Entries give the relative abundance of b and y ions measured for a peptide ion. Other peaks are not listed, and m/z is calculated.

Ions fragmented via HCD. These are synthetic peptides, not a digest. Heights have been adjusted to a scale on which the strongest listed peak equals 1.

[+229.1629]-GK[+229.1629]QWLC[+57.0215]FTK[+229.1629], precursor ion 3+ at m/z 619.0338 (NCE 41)
  784.422  1.00 = y_4
  479.797  0.68 = b_4++
  477.323  0.66 = y_2
  376.276  0.61 = y_1
  386.758  0.53 = b_3++
  897.507  0.53 = y_5
  624.392  0.52 = y_3
  616.355  0.48 = b_6++
  536.339  0.39 = b_5++
  772.508  0.26 = b_3
  1083.586  0.25 = y_6
  958.587  0.15 = b_4
  1071.672  0.15 = b_5
  322.728  0.13 = b_2++
  644.450  0.13 = b_2
  1211.644  0.13 = y_7
  689.889  0.12 = b_7++
  740.413  0.12 = b_8++
  1231.702  0.09 = b_6
  287.192  0.05 = b_1
  784.955  0.04 = y_8++

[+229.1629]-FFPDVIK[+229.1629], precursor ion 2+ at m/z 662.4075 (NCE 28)
  800.508  1.00 = y_5
  524.307  0.77 = b_2
  588.428  0.58 = y_3
  377.239  0.55 = b_1
  736.387  0.54 = b_4
  947.576  0.38 = y_6
  376.276  0.26 = y_1
  835.455  0.14 = b_5
  489.360  0.11 = y_2
  474.292  0.08 = y_6++

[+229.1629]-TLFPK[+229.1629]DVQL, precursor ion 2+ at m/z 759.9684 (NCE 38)
  580.858  1.00 = b_6++
  444.302  0.44 = b_2
  331.218  0.43 = b_1
  591.370  0.41 = b_3
  928.567  0.35 = y_6
  694.421  0.28 = b_8++
  630.392  0.21 = b_7++
  1075.635  0.11 = y_7
  523.344  0.07 = b_5++
  1188.719  0.05 = y_8
  831.514  0.03 = y_5
  260.160  0.01 = y_2
  1160.708  0.01 = b_6

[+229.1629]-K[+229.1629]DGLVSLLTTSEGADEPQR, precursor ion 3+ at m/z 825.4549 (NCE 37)
  529.834  1.00 = b_6++
  586.376  0.59 = b_7++
  529.273  0.47 = y_4
  486.318  0.42 = b_5++
  400.230  0.40 = y_3
  436.784  0.36 = b_4++
  351.731  0.33 = b_2++
  642.918  0.31 = b_8++
  772.358  0.24 = y_7
  1190.528  0.23 = y_11
  988.433  0.18 = y_9
  1089.481  0.17 = y_10
  175.119  0.14 = y_1
  380.242  0.12 = b_3++
  693.442  0.10 = b_9++
  901.401  0.09 = y_8
  1303.612  0.09 = y_12
  872.561  0.07 = b_4
  971.629  0.07 = b_5
  1058.661  0.07 = b_6
  644.300  0.06 = y_5
  702.455  0.06 = b_2
  1171.745  0.05 = b_7
  1503.729  0.04 = y_14
  715.337  0.03 = y_6
  759.477  0.03 = b_3
  1284.829  0.03 = b_8
  294.218  0.02 = b_1++
  1416.697  0.02 = y_13
  303.178  0.01 = y_2
  743.966  0.01 = b_10++
  787.482  0.01 = b_11++
  852.003  0.01 = b_12++
  880.514  0.01 = b_13++
  973.546  0.01 = b_15++
  1150.623  0.01 = b_18++

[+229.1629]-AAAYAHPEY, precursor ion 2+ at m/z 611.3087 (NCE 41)
  606.345  1.00 = b_4
  677.382  0.68 = b_5
  443.282  0.65 = b_3
  372.244  0.23 = b_2
  301.207  0.12 = b_1
  408.177  0.10 = y_3
  182.081  0.04 = y_1
  311.124  0.03 = y_2
  407.724  0.03 = b_6++
  814.441  0.03 = b_6
  390.172  0.02 = y_6++